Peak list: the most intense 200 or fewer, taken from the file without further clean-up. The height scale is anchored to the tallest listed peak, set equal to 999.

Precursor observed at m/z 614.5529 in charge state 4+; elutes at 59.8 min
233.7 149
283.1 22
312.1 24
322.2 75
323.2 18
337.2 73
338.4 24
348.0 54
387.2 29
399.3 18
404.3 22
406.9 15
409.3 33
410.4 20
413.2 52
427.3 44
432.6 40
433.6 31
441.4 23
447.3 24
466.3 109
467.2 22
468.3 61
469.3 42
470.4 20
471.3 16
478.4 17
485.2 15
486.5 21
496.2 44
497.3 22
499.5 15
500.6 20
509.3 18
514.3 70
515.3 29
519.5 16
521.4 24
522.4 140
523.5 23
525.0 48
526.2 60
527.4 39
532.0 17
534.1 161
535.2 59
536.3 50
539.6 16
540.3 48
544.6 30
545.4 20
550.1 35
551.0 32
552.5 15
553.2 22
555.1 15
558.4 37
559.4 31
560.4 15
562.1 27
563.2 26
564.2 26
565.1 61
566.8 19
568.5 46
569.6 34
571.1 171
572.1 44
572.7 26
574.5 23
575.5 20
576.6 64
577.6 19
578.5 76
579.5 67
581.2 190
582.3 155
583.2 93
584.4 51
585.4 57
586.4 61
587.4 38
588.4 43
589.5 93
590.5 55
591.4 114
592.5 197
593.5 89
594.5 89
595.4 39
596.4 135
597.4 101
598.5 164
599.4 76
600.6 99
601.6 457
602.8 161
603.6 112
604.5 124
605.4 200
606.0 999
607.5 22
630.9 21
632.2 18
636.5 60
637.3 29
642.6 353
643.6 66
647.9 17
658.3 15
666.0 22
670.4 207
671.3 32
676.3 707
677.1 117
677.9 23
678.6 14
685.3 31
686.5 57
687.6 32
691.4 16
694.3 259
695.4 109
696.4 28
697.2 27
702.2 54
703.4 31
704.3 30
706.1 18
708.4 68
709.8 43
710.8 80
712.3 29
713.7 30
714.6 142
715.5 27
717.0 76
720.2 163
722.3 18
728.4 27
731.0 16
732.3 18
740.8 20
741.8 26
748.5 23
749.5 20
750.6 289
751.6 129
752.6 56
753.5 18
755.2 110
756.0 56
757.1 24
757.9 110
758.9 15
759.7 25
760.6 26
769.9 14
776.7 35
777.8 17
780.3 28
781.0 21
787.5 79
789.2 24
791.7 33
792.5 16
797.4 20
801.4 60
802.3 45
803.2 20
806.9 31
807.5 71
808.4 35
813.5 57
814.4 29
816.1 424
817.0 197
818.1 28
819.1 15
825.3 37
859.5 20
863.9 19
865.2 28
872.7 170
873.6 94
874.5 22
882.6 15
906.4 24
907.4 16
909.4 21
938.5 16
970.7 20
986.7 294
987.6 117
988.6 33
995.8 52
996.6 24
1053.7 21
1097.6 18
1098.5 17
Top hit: QGLMTTIHAYTGDQMILDGPHR
Confidence: confident
Chemical formula: C105H167N31O33S2 | Monoisotopic mass: 2454.1784 Da | Bond coverage: 11 of 21 | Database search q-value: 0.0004
Peak annotations: 676.3 [y18+++], 816.1 [b15-H2O++], 642.6 [y17+++], 986.7 [b18-H2O++], 750.6 [b14-H2O++], 694.3 [y6+], 670.4 [y12++], 581.2 [y5+], 571.1 [y15+++], 233.7 [y4++], 591.4 [y10++], 466.3 [y4+], 807.5 [y7+], 808.4 [y7+ iso1], 409.3 [y3+], 312.1 [y2+], 467.2 [y4+ iso1]

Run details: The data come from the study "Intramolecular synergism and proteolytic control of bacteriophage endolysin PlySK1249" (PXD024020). Species in the dataset: Streptococcus agalactiae FSL S3-026 and Streptococcus dysgalactiae subsp. equisimilis SK1249. Proteolysis: trypsin. Expect fragment mass errors of up to 0.5 m/z.